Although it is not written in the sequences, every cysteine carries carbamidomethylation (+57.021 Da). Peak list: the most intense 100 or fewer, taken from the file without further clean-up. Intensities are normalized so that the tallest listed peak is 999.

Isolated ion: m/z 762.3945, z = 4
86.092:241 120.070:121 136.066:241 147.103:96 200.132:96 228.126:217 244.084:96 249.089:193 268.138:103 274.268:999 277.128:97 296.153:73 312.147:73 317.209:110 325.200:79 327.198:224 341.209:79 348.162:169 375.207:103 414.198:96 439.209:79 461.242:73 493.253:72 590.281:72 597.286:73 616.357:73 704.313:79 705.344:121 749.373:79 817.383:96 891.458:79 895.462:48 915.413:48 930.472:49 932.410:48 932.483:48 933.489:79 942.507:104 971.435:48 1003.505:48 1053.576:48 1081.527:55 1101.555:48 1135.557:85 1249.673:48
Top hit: NLVFQIGANATQQISVNIEDM(ox)GADALGIK
Estimated confidence: 60%
Peak assignments: 327.198: b3 | 616.357: y6 | 891.458: y9 | 895.462: y17++

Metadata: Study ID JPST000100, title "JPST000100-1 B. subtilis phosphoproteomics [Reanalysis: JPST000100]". The sample comes from Bacillus subtilis. Bacterial protein digestion, phosphopeptide enrichment, LC-MS/MS on a TripleTOF 5600. The proteins underwent trypsin digestion. The instrument used was TripleTOF 5600.